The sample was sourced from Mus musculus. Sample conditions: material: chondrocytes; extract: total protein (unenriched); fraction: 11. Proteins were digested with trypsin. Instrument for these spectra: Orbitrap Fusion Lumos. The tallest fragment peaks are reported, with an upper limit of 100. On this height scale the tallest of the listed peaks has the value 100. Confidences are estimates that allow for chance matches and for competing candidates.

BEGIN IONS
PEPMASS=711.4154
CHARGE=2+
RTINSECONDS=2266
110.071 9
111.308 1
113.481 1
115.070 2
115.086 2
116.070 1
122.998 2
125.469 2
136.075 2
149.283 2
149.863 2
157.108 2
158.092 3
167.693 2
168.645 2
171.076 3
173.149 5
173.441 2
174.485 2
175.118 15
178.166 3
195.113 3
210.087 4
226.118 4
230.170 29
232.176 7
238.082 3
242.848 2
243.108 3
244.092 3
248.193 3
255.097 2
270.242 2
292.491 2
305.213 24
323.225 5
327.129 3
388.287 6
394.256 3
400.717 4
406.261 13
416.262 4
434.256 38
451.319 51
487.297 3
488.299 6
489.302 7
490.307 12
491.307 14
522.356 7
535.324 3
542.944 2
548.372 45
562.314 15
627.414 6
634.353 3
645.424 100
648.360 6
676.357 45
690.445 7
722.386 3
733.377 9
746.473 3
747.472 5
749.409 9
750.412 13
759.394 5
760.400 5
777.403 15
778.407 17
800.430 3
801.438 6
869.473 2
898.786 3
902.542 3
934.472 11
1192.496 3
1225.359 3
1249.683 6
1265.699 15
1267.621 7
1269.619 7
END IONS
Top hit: (tmtpro)-EQNTPPK(tmtpro) 0.98
Mods: a TMTpro tag on the N-terminus and a TMTpro tag on K7
Molecular formula: C50[13C]14H106N12[15N]4O19
Calculated mass: 1420.8171 Da
Precursor mass error: -0.6 ppm
Bonds covered: 6 of 6
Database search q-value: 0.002
Source protein: La-related protein 4B (Larp4b, Q6A0A2)
Measured neutral mass: 1420.816 Da
Marked peaks: 451.32: y1, 548.37: y2, 645.42: y3, 746.47: y4, 434.26: b1, 562.31: b2, 676.36: b3, 777.40: b4, 627.41: y3-H2O, 759.39: b4-H2O, 406.26: a1, 648.36: a3, 749.41: a4, 195.11: int. PP, 243.11: int. QN, 305.21: cleaved tag